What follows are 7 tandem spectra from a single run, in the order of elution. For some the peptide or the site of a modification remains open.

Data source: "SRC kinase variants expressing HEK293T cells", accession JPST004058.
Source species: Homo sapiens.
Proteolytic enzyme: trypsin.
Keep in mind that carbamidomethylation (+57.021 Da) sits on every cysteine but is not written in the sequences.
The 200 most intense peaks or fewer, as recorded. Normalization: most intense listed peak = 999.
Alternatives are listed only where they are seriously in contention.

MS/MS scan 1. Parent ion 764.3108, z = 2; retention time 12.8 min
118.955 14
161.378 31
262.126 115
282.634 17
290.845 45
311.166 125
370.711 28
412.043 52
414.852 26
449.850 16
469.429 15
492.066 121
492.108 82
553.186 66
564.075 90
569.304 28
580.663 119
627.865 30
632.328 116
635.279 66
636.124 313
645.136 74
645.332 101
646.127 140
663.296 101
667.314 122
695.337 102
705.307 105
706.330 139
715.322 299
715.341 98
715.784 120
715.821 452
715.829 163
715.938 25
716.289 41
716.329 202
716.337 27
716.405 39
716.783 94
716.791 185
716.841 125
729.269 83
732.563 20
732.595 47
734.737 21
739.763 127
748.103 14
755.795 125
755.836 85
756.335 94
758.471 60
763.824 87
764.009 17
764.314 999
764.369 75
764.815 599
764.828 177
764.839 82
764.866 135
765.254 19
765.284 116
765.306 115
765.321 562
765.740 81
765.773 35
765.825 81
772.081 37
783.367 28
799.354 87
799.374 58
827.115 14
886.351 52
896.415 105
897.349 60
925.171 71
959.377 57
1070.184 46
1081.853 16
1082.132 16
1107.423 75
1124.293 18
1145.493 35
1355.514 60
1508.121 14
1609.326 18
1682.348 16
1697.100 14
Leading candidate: RPISDDDCPSAS[Phospho]K
P(correct): 0.75
Other possibilities: RPISDDDCPS[Phospho]ASK, 0.15
Protein: E3 ubiquitin-protein ligase UHRF2 (UHRF2, Q96PU4); Location: 664-676
Ion assignments under the best match: 729.269 y6, 569.304 b5, 799.354 b7, 959.377 b8, 667.314 b6-NH3, 715.322 parent-H3PO4++, 755.795 parent-NH3++, 764.314 parent++, 715.821 parent-H3PO4++ isotope, 764.815 parent++ isotope

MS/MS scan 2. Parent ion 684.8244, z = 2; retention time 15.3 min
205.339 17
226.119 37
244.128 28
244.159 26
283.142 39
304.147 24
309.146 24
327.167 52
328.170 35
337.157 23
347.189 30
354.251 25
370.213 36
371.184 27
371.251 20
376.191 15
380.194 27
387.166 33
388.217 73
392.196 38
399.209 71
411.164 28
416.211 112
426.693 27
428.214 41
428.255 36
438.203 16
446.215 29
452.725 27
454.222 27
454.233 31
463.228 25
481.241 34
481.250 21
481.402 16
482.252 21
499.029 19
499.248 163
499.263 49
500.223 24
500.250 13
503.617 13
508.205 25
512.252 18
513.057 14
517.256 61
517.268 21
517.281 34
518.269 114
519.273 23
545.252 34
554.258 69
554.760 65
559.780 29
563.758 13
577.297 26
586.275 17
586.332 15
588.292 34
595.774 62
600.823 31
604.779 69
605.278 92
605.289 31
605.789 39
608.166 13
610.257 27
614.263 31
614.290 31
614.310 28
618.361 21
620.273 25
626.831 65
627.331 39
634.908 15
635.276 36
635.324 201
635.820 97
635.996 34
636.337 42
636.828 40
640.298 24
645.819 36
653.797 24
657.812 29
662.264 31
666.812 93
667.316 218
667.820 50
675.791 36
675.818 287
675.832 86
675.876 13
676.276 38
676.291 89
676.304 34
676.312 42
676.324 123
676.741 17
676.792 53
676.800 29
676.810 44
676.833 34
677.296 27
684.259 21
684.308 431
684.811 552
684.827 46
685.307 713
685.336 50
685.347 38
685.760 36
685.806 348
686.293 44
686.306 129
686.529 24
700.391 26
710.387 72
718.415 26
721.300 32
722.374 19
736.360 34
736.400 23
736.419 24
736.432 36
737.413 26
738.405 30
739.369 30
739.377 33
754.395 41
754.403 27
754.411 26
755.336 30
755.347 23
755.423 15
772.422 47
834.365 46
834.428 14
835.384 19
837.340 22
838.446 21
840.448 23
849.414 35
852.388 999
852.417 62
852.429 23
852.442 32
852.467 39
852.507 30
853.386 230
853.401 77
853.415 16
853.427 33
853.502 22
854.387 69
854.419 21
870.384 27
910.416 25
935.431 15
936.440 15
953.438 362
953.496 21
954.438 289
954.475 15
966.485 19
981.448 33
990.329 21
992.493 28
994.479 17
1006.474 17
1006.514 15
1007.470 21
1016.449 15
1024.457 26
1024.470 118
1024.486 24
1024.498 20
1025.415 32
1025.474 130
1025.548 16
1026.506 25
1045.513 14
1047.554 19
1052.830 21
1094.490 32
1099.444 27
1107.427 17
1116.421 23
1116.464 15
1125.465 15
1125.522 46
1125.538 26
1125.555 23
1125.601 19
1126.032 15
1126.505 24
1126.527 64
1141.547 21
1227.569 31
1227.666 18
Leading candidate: AATTATPAATTS[Phospho]PK
P(correct): 0.85
Matched intensity: 29%; Bond coverage: 7 of 13; Protein: Ras-responsive element-binding protein 1 (RREB1, Q92766); Location: 1111-1124; Stretches of unproven order: A1-T3, A8-T11, P13-K14
Ion assignments: 411.164 y3, 755.336 y7, 852.388 y8, 426.693 y8++, 953.438 y9, 1024.470 y10, 1125.522 y11, 244.128 b3, 416.211 b5, 517.256 b6, 614.310 b7, 1125.465 b12, 754.411 y8-H3PO4, 834.365 y8-H2O, 935.431 y9-H2O, 1006.474 y10-H2O, 554.258 y11-H2O++, 604.779 y12-H2O++, 605.278 y12-NH3++, 640.298 y13-H2O++, 226.119 b3-H2O, 327.167 b4-H2O, 499.248 b6-H2O, 388.217 a5, 675.818 parent-H2O++, 676.304 parent-NH3++, 684.827 parent++, 500.250 b6-H2O isotope, 554.760 y11-H2O++ isotope, 936.440 y9-H2O isotope, 954.438 y9 isotope, 1007.470 y10-H2O isotope

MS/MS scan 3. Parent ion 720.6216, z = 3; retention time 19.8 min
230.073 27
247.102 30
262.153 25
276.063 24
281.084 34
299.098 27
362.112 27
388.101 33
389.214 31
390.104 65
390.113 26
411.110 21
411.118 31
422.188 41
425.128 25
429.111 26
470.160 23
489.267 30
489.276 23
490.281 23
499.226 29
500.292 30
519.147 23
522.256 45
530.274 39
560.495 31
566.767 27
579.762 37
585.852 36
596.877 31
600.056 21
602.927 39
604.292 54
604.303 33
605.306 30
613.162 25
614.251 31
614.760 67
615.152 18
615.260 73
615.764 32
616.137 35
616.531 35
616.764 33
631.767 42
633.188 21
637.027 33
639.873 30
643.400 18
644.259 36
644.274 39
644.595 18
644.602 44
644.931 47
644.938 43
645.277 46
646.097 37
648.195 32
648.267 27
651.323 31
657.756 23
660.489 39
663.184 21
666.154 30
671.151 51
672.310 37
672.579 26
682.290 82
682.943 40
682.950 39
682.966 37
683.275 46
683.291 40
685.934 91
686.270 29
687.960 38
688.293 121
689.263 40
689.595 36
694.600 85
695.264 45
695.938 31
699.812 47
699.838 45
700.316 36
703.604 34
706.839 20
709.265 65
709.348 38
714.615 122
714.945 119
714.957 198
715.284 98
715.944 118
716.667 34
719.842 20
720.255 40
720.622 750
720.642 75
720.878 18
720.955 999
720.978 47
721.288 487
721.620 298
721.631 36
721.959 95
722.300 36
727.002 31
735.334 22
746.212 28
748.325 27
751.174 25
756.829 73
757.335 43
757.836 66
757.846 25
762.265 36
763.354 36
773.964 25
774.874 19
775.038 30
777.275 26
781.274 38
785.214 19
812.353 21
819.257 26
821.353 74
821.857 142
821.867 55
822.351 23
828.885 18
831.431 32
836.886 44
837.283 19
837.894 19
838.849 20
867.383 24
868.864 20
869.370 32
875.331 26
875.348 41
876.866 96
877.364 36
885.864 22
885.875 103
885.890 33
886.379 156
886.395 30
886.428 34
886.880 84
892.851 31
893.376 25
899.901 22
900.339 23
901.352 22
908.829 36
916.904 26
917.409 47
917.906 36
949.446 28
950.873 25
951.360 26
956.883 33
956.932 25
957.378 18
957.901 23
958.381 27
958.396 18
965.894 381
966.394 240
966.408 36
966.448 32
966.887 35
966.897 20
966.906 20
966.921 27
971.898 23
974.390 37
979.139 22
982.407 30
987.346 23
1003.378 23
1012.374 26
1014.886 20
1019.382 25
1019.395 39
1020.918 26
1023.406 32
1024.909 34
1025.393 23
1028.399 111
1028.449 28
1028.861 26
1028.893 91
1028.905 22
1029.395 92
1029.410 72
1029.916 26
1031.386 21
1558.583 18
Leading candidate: NDCEENGLAKES[Phospho]EDDLNK
P(correct): 0.99
Matched intensity: 50%; Bond coverage: 12 of 17; Protein: 17S U2 SnRNP complex component HTATSF1 (HTATSF1, O43719); Location: 510-527; Stretches of unproven order: K10-E11, S12-E13, D15-K18
Ion assignments: 489.267 y4, 604.292 y5, 900.339 y7, 614.760 y10++, 699.812 y12++, 756.829 y13++, 821.353 y14++, 885.875 y15++, 965.894 y16++, 644.259 y16+++, 1023.406 y17++, 230.073 b2, 390.104 b3, 519.147 b4, 648.195 b5, 819.257 b7, 1003.378 b9, 748.325 y13-NH3++, 812.353 y14-H2O++, 836.886 y15-H3PO4++, 876.866 y15-H2O++, 916.904 y16-H3PO4++, 956.883 y16-H2O++, 1014.886 y17-NH3++, 958.381 b17-H3PO4++, 362.112 a3, 687.960 parent-H3PO4+++, 714.615 parent-H2O+++, 720.622 parent+++, 615.260 y10++ isotope, 615.764 y10++ 2nd isotope, 644.595 y16+++ isotope, 700.316 y12++ isotope, 714.945 parent-H2O+++ isotope, 715.284 parent-H2O+++ 2nd isotope, 720.955 parent+++ isotope, 721.288 parent+++ 2nd isotope, 721.620 parent+++ 3rd isotope, 757.335 y13++ isotope, 757.836 y13++ 2nd isotope, 821.857 y14++ isotope, 822.351 y14++ 2nd isotope, 877.364 y15-H2O++ isotope, 886.379 y15++ isotope, 886.880 y15++ 2nd isotope, 917.409 y16-H3PO4++ isotope, 917.906 y16-H3PO4++ 2nd isotope, 957.378 y16-H2O++ isotope, 966.394 y16++ isotope

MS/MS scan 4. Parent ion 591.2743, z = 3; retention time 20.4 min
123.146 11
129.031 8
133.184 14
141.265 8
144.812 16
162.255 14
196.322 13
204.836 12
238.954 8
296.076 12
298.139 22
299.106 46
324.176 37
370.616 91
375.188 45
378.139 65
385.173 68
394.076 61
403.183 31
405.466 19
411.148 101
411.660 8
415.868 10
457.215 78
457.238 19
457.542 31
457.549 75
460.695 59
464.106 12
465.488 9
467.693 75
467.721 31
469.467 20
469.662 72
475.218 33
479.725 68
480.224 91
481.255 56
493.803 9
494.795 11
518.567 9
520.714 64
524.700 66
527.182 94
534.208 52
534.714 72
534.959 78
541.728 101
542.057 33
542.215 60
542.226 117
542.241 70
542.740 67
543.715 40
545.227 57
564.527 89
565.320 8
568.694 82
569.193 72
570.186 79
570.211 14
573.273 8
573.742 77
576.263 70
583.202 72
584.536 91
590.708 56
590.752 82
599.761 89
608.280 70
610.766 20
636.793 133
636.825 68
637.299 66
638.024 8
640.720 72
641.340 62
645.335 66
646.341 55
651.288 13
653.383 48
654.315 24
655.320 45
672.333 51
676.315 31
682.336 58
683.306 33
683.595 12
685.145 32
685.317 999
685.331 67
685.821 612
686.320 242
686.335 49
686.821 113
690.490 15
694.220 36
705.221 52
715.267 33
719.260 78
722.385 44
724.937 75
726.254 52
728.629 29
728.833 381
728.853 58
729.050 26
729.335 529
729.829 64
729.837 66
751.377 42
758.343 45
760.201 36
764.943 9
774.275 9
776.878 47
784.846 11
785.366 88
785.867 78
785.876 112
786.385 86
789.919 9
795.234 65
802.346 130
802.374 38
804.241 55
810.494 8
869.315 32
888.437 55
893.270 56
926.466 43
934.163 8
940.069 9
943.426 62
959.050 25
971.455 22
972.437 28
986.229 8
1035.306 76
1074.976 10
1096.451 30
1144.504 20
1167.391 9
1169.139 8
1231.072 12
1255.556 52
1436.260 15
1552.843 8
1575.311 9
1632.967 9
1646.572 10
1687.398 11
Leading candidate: DSLSPGQERPY[Phospho]STVR
P(correct): 0.99
Matched intensity: 34%; Bond coverage: 8 of 14; Protein: Proline-, glutamic acid- and leucine-rich protein 1 (PELP1, Q8IZL8); Location: 414-428; Stretches of unproven order: D1-S2, P10-R15
Ion assignments: 802.346 y6, 479.725 y7++, 608.280 y9++, 636.793 y10++, 728.833 y12++, 785.366 y13++, 403.183 b4, 685.317 b7, 599.761 y9-NH3++, 1255.556 y10-NH3, 676.315 y11-H2O++, 298.139 b3-H2O, 385.173 b4-H2O, 375.188 a4, 637.299 y10++ isotope, 686.320 b7 isotope, 729.335 y12++ isotope, 729.837 y12++ 2nd isotope, 785.867 y13++ isotope

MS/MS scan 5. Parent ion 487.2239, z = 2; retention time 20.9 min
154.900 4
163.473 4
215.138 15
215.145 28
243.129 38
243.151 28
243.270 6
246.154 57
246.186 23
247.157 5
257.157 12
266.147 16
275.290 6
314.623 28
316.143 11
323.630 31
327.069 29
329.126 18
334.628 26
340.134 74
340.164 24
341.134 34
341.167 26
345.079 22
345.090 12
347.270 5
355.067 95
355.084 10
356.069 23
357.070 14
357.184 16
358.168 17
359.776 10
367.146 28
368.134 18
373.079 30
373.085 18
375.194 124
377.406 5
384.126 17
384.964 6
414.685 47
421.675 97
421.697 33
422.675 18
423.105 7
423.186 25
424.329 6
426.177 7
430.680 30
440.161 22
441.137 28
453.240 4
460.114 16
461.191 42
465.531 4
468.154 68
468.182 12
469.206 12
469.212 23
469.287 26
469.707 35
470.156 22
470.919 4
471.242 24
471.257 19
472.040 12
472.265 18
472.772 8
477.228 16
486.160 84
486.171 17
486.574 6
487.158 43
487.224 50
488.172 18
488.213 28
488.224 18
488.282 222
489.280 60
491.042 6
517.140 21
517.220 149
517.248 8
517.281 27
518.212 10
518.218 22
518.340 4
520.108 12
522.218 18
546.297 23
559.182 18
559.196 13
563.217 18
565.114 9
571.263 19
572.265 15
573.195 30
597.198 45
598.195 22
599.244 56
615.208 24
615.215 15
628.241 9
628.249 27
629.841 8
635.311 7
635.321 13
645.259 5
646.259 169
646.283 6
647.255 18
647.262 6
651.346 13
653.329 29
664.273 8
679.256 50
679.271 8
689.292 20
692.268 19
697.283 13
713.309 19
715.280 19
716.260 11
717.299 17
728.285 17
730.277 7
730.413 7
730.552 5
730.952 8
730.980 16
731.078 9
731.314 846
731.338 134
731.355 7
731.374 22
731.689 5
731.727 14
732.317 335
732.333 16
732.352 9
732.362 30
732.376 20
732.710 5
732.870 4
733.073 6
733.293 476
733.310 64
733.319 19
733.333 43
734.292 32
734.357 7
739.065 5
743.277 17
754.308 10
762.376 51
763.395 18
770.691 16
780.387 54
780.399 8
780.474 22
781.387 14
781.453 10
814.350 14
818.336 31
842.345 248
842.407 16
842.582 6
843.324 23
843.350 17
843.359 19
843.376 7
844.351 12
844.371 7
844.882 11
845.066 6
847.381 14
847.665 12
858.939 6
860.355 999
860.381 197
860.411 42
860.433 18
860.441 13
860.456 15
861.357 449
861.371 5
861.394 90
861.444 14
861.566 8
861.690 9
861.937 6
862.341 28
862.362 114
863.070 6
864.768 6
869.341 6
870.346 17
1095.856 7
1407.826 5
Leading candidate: IEY[Phospho]IEAR
P(correct): 0.85
Matched intensity: 36%; Bond coverage: 4 of 6; Protein: Protein BRICK1 (BRK1, Q8WUW1); Location: 61-67; Stretches of unproven order: Y3-I4, A6-R7
Ion assignments: 246.154 y2, 375.194 y3, 731.314 y5, 860.355 y6, 430.680 y6++, 243.129 b2, 599.244 b4, 728.285 b5, 357.184 y3-H2O, 358.168 y3-NH3, 471.257 y4-NH3, 713.309 y5-H2O, 842.345 y6-H2O, 843.324 y6-NH3, 421.675 y6-H2O++, 468.154 b3-H2O, 215.138 a2, 355.067 int(EY[Phospho]-H2O), 373.079 int(EY[Phospho]), 486.160 int(EY[Phospho]I), 247.157 y2 isotope, 356.069 int(EY[Phospho]-H2O) isotope

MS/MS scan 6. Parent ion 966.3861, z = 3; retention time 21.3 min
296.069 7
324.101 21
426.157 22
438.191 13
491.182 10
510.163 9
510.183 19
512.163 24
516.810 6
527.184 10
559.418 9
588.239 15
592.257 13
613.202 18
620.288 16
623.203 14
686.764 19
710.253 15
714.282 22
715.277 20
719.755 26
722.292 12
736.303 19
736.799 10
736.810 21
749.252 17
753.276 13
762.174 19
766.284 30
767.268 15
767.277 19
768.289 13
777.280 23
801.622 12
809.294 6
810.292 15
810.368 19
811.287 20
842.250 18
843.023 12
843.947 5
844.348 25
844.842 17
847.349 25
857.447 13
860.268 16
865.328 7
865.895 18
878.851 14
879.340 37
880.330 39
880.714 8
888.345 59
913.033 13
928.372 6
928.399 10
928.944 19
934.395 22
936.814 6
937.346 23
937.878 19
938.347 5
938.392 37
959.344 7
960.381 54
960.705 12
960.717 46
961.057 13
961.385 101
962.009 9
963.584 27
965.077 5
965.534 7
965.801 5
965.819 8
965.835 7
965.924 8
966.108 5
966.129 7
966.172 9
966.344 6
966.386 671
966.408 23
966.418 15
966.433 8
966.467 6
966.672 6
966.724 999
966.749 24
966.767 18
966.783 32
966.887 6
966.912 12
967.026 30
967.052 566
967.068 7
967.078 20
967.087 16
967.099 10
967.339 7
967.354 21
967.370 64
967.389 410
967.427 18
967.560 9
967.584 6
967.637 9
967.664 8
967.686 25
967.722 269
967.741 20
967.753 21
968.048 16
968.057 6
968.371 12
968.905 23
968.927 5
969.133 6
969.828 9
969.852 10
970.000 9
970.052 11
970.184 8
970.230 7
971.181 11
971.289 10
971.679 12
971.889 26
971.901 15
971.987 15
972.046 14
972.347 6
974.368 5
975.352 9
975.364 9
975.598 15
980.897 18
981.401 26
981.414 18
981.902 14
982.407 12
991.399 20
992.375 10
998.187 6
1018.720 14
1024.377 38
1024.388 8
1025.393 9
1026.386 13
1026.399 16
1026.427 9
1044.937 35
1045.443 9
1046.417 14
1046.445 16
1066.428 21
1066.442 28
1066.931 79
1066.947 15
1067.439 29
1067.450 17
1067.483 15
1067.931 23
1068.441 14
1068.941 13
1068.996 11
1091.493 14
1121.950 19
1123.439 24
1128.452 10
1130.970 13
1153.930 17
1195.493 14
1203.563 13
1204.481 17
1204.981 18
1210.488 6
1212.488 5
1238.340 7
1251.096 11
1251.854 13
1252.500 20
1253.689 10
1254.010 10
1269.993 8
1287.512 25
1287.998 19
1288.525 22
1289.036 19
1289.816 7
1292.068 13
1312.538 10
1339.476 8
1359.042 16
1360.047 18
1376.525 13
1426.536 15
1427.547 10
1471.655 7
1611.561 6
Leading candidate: YCADQQPENHEVDTSVSGAGCTTY[Phospho]K
P(correct): 0.99
Matched intensity: 24%; Bond coverage: 13 of 24; Protein: RAB7A-interacting MON1-CCZ1 complex subunit 1 (RIMOC1, A6NDU8); Location: 224-248; Stretches of unproven order: Y1-C2, A3-D4, P7-E8, N9-E11, D13-T14, G20-T22, T23-K25
Ion assignments: 491.182 y3, 809.294 y6, 880.330 y7, 937.346 y8, 1024.377 y9, 1123.439 y10, 1210.488 y11, 1426.536 y13, 1066.442 y19++, 1287.512 y23++, 324.101 b2, 510.163 b4, 766.284 b6, 992.375 b8, 686.764 b11++, 736.303 b12++, 844.348 b14++, 980.897 b17++, 1044.937 b19++, 1121.950 y20-NH3++, 1359.042 y24-NH3++, 749.252 b6-NH3, 974.368 b8-H2O, 975.364 b8-NH3, 878.851 b15-H2O++, 879.340 b15-NH3++, 928.399 b16-H2O++, 971.901 b17-H2O++, 960.381 parent-H2O+++, 966.386 parent+++, 736.799 b12++ isotope, 736.810 b12++ isotope, 938.347 y8 isotope, 960.717 parent-H2O+++ isotope, 961.057 parent-H2O+++ 2nd isotope, 981.401 b17++ isotope, 981.902 b17++ 2nd isotope, 982.407 b17++ 3rd isotope, 1045.443 b19++ isotope, 1066.947 y19++ isotope, 1067.450 y19++ 2nd isotope, 1427.547 y13 isotope

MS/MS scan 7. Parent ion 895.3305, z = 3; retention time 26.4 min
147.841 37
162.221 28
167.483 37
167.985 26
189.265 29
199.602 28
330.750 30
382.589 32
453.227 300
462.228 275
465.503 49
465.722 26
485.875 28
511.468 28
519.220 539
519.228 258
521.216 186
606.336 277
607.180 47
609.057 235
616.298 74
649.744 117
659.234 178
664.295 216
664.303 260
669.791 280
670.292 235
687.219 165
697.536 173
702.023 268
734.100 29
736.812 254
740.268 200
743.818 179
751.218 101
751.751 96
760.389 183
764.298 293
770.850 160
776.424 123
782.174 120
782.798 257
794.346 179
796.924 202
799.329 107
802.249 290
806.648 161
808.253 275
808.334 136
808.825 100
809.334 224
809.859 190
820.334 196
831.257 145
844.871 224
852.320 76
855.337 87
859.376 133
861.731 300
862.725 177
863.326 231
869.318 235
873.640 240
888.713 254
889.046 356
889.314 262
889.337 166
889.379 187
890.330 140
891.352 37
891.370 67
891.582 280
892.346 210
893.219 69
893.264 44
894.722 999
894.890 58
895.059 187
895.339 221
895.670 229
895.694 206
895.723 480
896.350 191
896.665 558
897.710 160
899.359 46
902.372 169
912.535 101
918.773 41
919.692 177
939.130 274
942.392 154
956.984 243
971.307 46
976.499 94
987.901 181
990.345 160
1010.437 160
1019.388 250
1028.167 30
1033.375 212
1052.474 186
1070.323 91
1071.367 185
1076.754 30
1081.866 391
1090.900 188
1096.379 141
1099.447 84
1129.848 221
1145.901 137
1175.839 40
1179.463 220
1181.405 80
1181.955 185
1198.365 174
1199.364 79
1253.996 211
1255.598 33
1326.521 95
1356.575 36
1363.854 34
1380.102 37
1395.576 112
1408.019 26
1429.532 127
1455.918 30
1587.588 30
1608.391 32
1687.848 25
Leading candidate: QQHVIS[Phospho]TEEGDMMET[Phospho]NSTDDEK
P(correct): 0.45
Other possibilities: QQHVIS[Phospho]TEEGDMMETNST[Phospho]DDEK, 0.10; QQHVIST[Phospho]EEGDMMET[Phospho]NSTDDEK, 0.10; QQHVISTEEGDMMETNS[Phospho]T[Phospho]DDEK, 0.10
Ion assignments under the best match: 808.334 y7, 1096.379 y18++, 1145.901 y19++, 606.336 b5, 891.370 y8-H3PO4, 453.227 b8-H3PO4++, 799.329 b14-H3PO4++, 889.337 parent-H2O+++